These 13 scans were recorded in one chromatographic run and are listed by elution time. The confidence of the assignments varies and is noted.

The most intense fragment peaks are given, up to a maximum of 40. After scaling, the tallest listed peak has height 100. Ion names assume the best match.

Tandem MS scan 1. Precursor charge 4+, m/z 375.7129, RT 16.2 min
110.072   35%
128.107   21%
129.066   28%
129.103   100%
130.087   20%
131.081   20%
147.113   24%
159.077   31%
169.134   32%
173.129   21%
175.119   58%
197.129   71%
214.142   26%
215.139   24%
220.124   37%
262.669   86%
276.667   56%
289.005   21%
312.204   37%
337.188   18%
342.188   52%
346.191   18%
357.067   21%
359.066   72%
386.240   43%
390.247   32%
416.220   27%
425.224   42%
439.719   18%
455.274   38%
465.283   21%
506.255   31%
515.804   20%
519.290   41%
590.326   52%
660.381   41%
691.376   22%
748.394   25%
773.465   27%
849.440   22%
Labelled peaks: y1 = 175.119, y3 = 390.247, y4 = 519.290, y5 = 590.326, y6 = 691.376, y6^2+ = 346.191, y7 = 748.394, y8 = 849.440, y8^2+ = 425.224, b3 = 342.188, b4 = 455.274, b5^2+ = 276.667, y6-H2O^2+ = 337.188, y8-H2O^2+ = 416.220
Proposed peptide: GQRLPVTGTAESKR
Confidence: 0.99
Mods: none | Calculated monoisotopic mass: 1498.8216 Da | Error: +0.6 ppm | Source protein: Ankyrin-2 (ANK2, Q01484)

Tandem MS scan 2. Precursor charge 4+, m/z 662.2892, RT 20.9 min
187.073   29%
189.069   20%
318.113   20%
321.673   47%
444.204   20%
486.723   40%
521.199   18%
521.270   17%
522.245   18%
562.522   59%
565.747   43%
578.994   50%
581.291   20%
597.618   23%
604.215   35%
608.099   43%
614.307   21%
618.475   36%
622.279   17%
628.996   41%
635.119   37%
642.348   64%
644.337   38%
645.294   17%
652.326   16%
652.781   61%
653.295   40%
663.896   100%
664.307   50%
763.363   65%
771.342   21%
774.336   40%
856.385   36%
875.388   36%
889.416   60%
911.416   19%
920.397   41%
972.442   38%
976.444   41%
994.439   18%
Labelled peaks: y3 = 444.204, y5 = 614.307, y6 = 774.336, y7 = 875.388, y8 = 972.442, y8^2+ = 486.723, y9^2+ = 522.245, b2 = 189.069, b3 = 318.113, y15-NH3^2+ = 856.385, y16-NH3^2+ = 920.397
Proposed peptide: MGEESQQQQEQKGDAPTC[Carbamidomethyl]GIC[Carbamidomethyl]HK
Confidence: 0.90
Mods: carbamidomethylation on C18 and carbamidomethylation on C21 | Calculated monoisotopic mass: 2645.1268 Da | Error: +0.3 ppm

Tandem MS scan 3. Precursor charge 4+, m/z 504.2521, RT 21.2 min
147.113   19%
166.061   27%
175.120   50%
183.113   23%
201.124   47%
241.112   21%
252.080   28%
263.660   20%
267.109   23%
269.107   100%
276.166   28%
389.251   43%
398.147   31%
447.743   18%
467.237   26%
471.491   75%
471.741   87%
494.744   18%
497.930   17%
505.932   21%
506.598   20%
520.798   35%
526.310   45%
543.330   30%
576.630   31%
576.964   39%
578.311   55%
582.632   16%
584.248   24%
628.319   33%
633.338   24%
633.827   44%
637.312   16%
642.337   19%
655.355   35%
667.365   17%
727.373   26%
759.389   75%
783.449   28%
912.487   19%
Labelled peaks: y1 = 175.120, y2 = 276.166, y3 = 389.251, y4 = 526.310, y4^2+ = 263.660, y5 = 655.355, y6 = 783.449, y7 = 912.487, y8^2+ = 520.798, y9^2+ = 578.311, y10^2+ = 642.337, y12^2+ = 759.389, y12^3+ = 506.598, y14^3+ = 582.632, y15^3+ = 628.319, y15^4+ = 471.491, b2 = 269.107, b3 = 398.147, b5 = 584.248, y7-H2O^2+ = 447.743, y10-H2O^2+ = 633.338, y10-NH3^2+ = 633.827, a2 = 241.112, internal-HE = 267.109, y15^4+ iso1 = 471.741
Proposed peptide: MHEVSFQDKEKEHLTR
Confidence: 0.99
Mods: none | Calculated monoisotopic mass: 2012.9738 Da | Error: +2.7 ppm

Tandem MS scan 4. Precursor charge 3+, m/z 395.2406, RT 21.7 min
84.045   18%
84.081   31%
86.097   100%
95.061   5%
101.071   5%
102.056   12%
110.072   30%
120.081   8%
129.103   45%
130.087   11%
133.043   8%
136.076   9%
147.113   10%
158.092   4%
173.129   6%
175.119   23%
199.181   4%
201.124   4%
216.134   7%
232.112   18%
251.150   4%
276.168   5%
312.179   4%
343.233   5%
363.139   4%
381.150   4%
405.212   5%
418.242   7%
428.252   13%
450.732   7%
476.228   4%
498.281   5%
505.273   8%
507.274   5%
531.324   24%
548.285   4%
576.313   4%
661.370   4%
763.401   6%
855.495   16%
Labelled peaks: y1 = 147.113, y3 = 343.233, y9 = 855.495, y9^2+ = 428.252, b2 = 201.124, y1-H2O = 129.103, y1-NH3 = 130.087, a2 = 173.129, Imm-K-NH3 = 84.081, Imm-L/I = 86.097
Proposed peptide: ISKPGAVSTPVK
Confidence: 0.90
Mods: none | Calculated monoisotopic mass: 1182.6972 Da | Error: +2.3 ppm | Source protein: Tight junction protein 1 (TJP1, Q07157)
Another precursor seems to contribute: ENHILASGSVR (3+, m/z 394.88): y1 = 175.119, b3 = 381.150, y4 = 418.242, y5 = 505.273, y6 = 576.313

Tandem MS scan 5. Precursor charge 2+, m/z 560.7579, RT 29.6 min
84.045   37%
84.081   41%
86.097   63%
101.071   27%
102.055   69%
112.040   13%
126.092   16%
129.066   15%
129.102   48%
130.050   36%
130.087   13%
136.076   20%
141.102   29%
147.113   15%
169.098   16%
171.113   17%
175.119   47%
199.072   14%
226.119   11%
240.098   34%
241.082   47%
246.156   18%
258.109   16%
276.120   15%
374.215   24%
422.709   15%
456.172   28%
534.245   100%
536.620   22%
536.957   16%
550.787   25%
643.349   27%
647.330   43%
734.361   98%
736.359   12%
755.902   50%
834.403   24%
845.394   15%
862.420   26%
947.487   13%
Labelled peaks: y1 = 175.119, y2 = 246.156, y3 = 374.215, y4 = 534.245, y5 = 647.330, y6 = 734.361, y7 = 862.420, b1 = 130.050, y7-NH3 = 845.394, y7-H2O^2+ = 422.709, b2-H2O = 241.082, b4-H2O = 456.172, a1 = 102.055, internal-EQ-H2O = 240.098, internal-EQ = 258.109, Imm-E-H2O = 84.045, Imm-L/I = 86.097, Imm-Q = 101.071
Proposed peptide: [Acetyl]-SEQSIC[Carbamidomethyl]QAR
Confidence: 0.99
Mods: acetylation on the N-terminus and carbamidomethylation on C6 | Calculated monoisotopic mass: 1119.4979 Da | Error: +3.0 ppm

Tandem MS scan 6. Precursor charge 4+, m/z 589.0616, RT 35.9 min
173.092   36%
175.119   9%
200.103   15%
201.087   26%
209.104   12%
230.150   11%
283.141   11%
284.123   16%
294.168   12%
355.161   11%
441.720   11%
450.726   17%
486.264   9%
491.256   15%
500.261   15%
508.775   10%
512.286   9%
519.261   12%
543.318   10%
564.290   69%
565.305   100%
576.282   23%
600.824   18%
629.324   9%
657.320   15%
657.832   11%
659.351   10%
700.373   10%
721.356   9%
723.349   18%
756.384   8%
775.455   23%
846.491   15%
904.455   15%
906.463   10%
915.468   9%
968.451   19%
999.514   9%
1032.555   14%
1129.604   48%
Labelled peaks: y7 = 775.455, y8 = 846.491, y10 = 1032.555, y11 = 1129.604, y11^2+ = 565.305, y12^2+ = 600.824, y15^2+ = 700.373, b2 = 201.087, b5 = 543.318, y16-NH3^2+ = 756.384, b3-H2O = 284.123, a2 = 173.092, internal-GAA = 200.103, internal-TK = 230.150, internal-PGQ = 283.141, internal-APGE = 355.161
Proposed peptide: AETKLPGQEGAAAPGEAGAVC[Carbamidomethyl]LKK
Confidence: 0.90
Mods: carbamidomethylation on C21 | Calculated monoisotopic mass: 2352.2107 Da | Error: +2.8 ppm | Source protein: G protein-regulated inducer of neurite outgrowth 1 (GPRIN1, Q7Z2K8)
Another precursor seems to contribute: HRPHEVGSVQWAGSTFGPM[Oxidation]QK (4+, m/z 588.79): b2 = 294.168, y4 = 519.261, y5 = 576.282, b5 = 657.320, y6 = 723.349, y9 = 968.451, b9 = 999.514

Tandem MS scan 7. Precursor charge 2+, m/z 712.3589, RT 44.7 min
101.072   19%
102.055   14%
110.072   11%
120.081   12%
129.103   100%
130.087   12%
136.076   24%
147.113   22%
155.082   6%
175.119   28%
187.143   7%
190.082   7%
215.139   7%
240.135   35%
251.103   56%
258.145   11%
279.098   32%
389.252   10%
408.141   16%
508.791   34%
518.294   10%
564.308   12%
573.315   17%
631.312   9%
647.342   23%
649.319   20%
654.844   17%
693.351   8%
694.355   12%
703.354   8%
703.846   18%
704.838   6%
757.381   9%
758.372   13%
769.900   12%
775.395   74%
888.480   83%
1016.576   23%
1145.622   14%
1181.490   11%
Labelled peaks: y1 = 175.119, y3 = 389.252, y4 = 518.294, y5 = 647.342, y6 = 775.395, y7 = 888.480, y8 = 1016.576, y8^2+ = 508.791, y9 = 1145.622, y9^2+ = 573.315, y10^2+ = 654.844, b2 = 279.098, b3 = 408.141, b5 = 649.319, y6-H2O = 757.381, y6-NH3 = 758.372, y9-H2O^2+ = 564.308, b5-H2O = 631.312, a2 = 251.103, parent-H2O^2+ = 703.354, parent-NH3^2+ = 703.846, internal-LT-CO = 187.143, internal-LT = 215.139, internal-EK-H2O = 240.135, internal-EK = 258.145, Imm-Q = 101.072, Imm-E = 102.055, Imm-Y = 136.076
Proposed peptide: DYEKIQEELTR
Confidence: 0.99
Mods: none | Calculated monoisotopic mass: 1422.6991 Da | Error: +2.9 ppm

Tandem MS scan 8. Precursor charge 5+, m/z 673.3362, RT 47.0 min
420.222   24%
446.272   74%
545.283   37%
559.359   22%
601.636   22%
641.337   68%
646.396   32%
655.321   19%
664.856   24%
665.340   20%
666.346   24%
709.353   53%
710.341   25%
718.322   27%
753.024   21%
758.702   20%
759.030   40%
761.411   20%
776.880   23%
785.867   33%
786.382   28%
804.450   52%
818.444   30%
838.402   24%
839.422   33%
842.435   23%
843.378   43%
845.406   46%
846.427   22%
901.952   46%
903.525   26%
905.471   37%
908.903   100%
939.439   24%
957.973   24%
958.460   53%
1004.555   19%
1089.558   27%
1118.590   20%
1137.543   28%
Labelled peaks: y4 = 446.272, y5 = 559.359, y6 = 646.396, y7 = 761.411, y8 = 818.444, y9 = 905.471, y11 = 1089.558, y11^2+ = 545.283, b6 = 641.337, b8^2+ = 420.222, b16^2+ = 842.435, b21^2+ = 1137.543, b21^3+ = 758.702
Proposed peptide: TRPASQPTPFALHHAASC[Carbamidomethyl]EVDPSSGDSISLAR
Confidence: 0.90
Mods: carbamidomethylation on C18 | Calculated monoisotopic mass: 3361.6110 Da | Error: +10.0 ppm | Source protein: Calmodulin-regulated spectrin-associated protein 1 (CAMSAP1, Q5T5Y3)

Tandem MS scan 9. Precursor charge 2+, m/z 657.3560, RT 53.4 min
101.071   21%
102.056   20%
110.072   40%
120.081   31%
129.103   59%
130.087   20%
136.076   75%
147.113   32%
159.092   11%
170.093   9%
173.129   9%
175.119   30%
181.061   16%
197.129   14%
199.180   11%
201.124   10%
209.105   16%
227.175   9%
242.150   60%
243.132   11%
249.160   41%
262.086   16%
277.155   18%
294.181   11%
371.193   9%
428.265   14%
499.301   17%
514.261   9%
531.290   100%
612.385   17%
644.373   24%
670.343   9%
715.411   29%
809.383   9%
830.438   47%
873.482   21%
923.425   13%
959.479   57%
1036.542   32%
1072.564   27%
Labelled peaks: y1 = 175.119, y5 = 531.290, y6 = 644.373, y7 = 715.411, y8 = 830.438, y9 = 959.479, y10 = 1072.564, b3 = 242.150, b7 = 670.343, y5-NH3 = 514.261, a2 = 101.071, internal-IL-CO = 199.180, internal-IL = 227.175, internal-LE = 243.132, Imm-E = 102.056
Proposed peptide: GAILEDAIPSTAR
Confidence: 0.99
Mods: none | Calculated monoisotopic mass: 1312.6987 Da | Error: -0.9 ppm | Source protein: Signal-induced proliferation-associated 1-like protein 2 (SIPA1L2, Q9P2F8)

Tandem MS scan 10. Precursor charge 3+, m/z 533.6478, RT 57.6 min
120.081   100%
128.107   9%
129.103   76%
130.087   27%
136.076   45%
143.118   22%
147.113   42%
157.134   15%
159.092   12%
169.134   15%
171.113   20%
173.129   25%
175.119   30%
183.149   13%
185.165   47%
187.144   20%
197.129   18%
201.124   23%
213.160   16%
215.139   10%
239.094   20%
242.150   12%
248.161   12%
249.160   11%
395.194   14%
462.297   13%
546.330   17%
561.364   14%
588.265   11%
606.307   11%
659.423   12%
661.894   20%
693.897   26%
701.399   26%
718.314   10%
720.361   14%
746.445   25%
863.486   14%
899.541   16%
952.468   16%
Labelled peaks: y1 = 147.113, y8 = 899.541, y13^2+ = 693.897, b2 = 213.160, y1-H2O = 129.103, y1-NH3 = 130.087, y2-NH3 = 201.124, y13-CH4SO^2+ = 661.894, a2 = 185.165, internal-GLA = 242.150
Proposed peptide: VLGLAVM[Oxidation]PLRDVTAK
Confidence: 0.60
Other contenders: none of these (confidence 0.40)

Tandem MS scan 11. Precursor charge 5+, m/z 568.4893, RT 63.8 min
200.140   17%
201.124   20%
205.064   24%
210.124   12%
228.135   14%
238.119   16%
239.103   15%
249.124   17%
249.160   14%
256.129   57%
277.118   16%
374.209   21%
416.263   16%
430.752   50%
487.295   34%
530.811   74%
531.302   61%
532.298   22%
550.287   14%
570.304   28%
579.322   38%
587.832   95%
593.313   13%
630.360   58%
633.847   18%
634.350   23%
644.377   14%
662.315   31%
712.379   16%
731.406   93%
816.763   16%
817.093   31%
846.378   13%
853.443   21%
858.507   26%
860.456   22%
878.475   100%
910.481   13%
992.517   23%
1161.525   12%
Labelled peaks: y6^2+ = 374.209, y7^2+ = 430.752, y8^2+ = 487.295, y9^2+ = 530.811, y10^2+ = 587.832, y11^2+ = 644.377, y15^2+ = 853.443, y22^3+ = 816.763, b2 = 205.064, y10-NH3^2+ = 579.322, y22^3+ iso1 = 817.093
Proposed peptide: GM[Oxidation]SVSDLADKLSTDDLNSLIAHAHRR
Confidence: 0.90
Mods: oxidation on M2 | Calculated monoisotopic mass: 2837.4090 Da | Error: +0.4 ppm | Source protein: MICOS complex subunit MIC60 (IMMT, Q16891)

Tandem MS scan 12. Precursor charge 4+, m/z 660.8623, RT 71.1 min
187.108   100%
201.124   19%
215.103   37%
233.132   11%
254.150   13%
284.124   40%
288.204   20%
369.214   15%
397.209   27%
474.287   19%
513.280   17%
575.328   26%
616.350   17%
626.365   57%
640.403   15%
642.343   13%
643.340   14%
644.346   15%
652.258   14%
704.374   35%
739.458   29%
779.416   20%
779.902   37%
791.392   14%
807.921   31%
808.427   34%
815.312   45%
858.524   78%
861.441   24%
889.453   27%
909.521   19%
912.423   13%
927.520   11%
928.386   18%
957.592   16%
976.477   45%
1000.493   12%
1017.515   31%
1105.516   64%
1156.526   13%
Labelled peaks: y7 = 858.524, y8 = 957.592, y13^2+ = 779.416, y14^2+ = 807.921, b5 = 513.280, b6 = 626.365, b9-H2O = 909.521, internal-VGP = 254.150, internal-GPE = 284.124, y14^2+ iso1 = 808.427
Proposed peptide: GRAEVLISTVGPEDC[Carbamidomethyl]VVPFLTRPK
Confidence: 0.90
Mods: carbamidomethylation on C15 | Calculated monoisotopic mass: 2639.4105 Da | Error: +3.6 ppm | Source protein: Methionine--tRNA ligase, cytoplasmic (MARS1, P56192)

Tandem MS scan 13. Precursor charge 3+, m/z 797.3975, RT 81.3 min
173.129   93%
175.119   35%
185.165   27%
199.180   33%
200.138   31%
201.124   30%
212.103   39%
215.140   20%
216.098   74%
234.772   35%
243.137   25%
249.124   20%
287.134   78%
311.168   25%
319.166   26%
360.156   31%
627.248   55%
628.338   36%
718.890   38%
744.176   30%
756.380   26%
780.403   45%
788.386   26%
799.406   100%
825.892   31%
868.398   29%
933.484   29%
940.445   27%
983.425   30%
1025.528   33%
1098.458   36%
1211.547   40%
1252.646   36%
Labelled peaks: y1 = 175.119, y4 = 627.248, y7 = 868.398, y8 = 983.425, y9 = 1098.458, y10 = 1211.547, b2 = 216.098, b3 = 287.134, b6 = 628.338
Proposed peptide: SQAVLEIPNVQLDDAGIYEC[Carbamidomethyl]R
Confidence: 0.90
Mods: carbamidomethylation on C20 | Calculated monoisotopic mass: 2389.1584 Da | Error: +5.1 ppm | Source protein: Contactin-5 (CNTN5, O94779)

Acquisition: Species listed for the study: Homo sapiens and Mus musculus. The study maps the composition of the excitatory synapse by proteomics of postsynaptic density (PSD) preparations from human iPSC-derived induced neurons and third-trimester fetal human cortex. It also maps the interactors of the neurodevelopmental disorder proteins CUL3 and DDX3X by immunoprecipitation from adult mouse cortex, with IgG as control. PSD fractionation (sucrose/Triton/deoxycholate) or antibody immunoprecipitation from cortex lysate; SDS-PAGE, gel slices trypsin-digested, peptides extracted, stage-tip desalting; nanoLC (EASY-nLC1200) on Q Exactive Plus Orbitrap. enzyme=trypsin. Fragment ions were generated by HCD.